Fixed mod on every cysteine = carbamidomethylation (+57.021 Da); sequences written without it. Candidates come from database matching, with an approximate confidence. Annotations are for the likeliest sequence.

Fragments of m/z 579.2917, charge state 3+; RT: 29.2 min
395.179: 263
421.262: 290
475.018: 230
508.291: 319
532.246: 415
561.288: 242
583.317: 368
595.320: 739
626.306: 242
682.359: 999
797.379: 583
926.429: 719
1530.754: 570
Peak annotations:
- 421.262: y3 +FVR
- 508.291: y4 +S
- 595.320: y5 +S
- 682.359: y6 +S
- 797.379: y7 +D
- 926.429: y8 +E
- 583.317: b5
Candidate sequences: {"IKEPDVQEDSSSFVR": "99%"}
Modified residues: none; Monoisotopic mass: 1734.8424 Da; Explained intensity: 67%; Backbone bonds with an ion: 7 of 14; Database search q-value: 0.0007

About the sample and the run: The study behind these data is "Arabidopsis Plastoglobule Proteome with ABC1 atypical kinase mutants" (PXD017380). Sampled organism(s): Arabidopsis thaliana. Recorded for this sample: strain: Col-0; time: 2.5 weeks growth; medium: soil, 16 hour photoperiod. Digestion enzyme: trypsin. The experiment used Q Exactive as its mass spectrometer.